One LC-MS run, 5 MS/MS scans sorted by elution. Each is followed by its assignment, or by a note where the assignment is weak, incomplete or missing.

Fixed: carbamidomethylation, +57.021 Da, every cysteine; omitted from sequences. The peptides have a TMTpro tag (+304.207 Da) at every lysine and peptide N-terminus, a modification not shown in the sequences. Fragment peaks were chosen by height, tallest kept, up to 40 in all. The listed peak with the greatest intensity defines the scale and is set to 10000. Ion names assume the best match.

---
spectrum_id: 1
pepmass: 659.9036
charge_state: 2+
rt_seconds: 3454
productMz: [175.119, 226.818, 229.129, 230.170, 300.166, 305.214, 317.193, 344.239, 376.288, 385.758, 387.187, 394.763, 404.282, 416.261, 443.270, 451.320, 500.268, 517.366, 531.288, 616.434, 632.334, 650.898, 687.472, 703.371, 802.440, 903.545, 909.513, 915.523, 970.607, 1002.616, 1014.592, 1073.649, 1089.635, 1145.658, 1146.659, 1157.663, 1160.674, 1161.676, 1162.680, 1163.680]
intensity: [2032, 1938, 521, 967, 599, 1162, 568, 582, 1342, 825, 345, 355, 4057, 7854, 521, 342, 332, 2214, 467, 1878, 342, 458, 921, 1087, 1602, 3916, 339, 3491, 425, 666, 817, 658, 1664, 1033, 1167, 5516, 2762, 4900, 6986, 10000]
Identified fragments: 175.12 is y1, 229.13 is y2-NH3, 300.17 is y3-NH3, 305.21 is tag ion, 317.19 is y3, 376.29 is a1, 387.19 is VATD internal, 404.28 is b1, 416.26 is y4, 517.37 is b2, 531.29 is y5, 616.43 is b3, 632.33 is y6, 650.90 is precursor-H2O^2+, 687.47 is b4, 703.37 is y7, 802.44 is y8, 903.55 is b6, 915.52 is y9, 1002.62 is b7, 1073.65 is b8
Putative IDs:
  VIVATDVAAR (0.50)
  VLVATDVAAR (0.50)
These differ only by I and L, which have the same mass.

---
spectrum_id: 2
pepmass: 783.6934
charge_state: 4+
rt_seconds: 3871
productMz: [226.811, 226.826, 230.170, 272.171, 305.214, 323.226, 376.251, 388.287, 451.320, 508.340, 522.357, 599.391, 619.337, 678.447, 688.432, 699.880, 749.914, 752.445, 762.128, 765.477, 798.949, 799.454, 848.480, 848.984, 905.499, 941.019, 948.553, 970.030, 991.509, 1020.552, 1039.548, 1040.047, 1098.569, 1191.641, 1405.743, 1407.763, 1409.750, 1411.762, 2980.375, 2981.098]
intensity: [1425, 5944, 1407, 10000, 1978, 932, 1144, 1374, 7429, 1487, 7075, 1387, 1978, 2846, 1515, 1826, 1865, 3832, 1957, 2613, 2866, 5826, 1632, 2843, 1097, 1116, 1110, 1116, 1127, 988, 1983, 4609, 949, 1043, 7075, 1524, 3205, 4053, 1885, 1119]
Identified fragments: 305.21 is tag ion, 451.32 is y1, 522.36 is y2, 678.45 is y4, 699.88 is b7^2+, 765.48 is y5, 798.95 is b9^2+, 848.48 is b10^2+, 848.98 is b10^2+ isotope, 905.50 is b12^2+, 941.02 is b13^2+, 1040.05 is b16-NH3^2+
Putative IDs:
  QM[Oxidation]DGKVDVVVGGAGTGGTLSGVAK (0.90)
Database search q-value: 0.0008

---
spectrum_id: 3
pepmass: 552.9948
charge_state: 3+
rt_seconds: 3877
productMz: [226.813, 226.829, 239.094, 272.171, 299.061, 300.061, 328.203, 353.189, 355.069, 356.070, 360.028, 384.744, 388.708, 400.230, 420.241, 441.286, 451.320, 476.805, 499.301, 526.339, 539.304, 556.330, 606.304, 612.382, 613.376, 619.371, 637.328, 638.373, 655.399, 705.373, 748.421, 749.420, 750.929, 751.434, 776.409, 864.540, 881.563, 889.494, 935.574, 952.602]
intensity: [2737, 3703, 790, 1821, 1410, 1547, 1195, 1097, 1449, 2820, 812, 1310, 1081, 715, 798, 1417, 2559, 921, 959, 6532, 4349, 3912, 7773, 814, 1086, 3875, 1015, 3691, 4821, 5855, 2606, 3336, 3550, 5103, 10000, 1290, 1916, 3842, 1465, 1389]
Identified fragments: 272.17 is y2, 328.20 is y6^2+, 384.74 is y7^2+, 420.24 is b1, 441.29 is y8^2+, 476.81 is y9^2+, 526.34 is y10^2+, 539.30 is y5-NH3, 556.33 is y5, 606.30 is b3, 619.37 is y12^2+, 638.37 is y6-NH3, 655.40 is y6, 705.37 is b4, 776.41 is b5, 864.54 is y8-NH3, 881.56 is y8, 889.49 is b6, 935.57 is y9-NH3, 952.60 is y9
Putative IDs:
  DADVALLVGARPR (0.99)
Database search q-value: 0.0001

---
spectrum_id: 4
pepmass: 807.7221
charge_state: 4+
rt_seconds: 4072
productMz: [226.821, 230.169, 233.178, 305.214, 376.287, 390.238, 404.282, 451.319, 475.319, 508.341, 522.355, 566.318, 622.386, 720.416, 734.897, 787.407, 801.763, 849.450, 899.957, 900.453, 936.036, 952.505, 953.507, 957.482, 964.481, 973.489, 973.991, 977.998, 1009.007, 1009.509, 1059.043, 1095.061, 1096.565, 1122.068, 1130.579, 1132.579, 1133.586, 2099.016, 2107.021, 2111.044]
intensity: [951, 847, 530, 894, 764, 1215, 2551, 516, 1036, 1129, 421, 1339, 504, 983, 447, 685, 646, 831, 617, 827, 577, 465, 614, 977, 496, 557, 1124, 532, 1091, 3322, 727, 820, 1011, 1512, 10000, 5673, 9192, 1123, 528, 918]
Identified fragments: 305.21 is tag ion, 376.29 is a1, 404.28 is b1, 451.32 is y1, 522.36 is y2, 720.42 is b4, 936.04 is y13^2+
Putative IDs:
  VSQTPTNVLITGESGTGKEVVAK (0.60)

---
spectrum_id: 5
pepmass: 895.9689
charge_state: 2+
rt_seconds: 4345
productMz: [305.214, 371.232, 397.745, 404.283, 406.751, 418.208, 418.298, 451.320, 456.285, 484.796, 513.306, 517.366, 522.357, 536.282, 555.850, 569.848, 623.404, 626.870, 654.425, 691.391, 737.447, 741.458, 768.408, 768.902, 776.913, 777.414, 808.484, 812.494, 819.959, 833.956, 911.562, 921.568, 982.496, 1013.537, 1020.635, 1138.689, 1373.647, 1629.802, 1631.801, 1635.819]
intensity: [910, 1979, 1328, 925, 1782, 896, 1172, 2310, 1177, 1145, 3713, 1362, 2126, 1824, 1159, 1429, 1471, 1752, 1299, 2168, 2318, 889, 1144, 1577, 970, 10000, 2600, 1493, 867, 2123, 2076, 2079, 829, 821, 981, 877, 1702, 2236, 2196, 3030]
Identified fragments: 305.21 is tag ion, 418.21 is y3-NH3, 418.30 is b1, 536.28 is y4, 982.50 is y8, 1013.54 is b6, 1373.65 is y11
Putative IDs:
  INNYGFIETPYR (0.90)
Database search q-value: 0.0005
Probable co-eluting peptide: VIHSAVGGINEGDIVLANTAK, 3+, precursor 896.18. Ions: 451.32 is y1, 517.37 is b2, 522.36 is y2, 623.40 is y3, 654.43 is b3, 737.45 is y4, 741.46 is b4, 808.48 is y5, 812.49 is b5, 911.56 is b6, 921.57 is y6, 1020.64 is y7, 1138.69 is b9

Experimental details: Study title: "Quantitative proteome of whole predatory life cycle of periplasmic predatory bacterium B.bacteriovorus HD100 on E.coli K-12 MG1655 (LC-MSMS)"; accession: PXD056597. Organism: Bdellovibrio bacteriovorus HD100. Sample details: strain: HD100 and K-12 MG1655; material: cell pellet; genotype: wild type; medium: Ca/HEPES buffer. The digestion used trypsin. Tandem mass spectra were obtained on Orbitrap Fusion Lumos.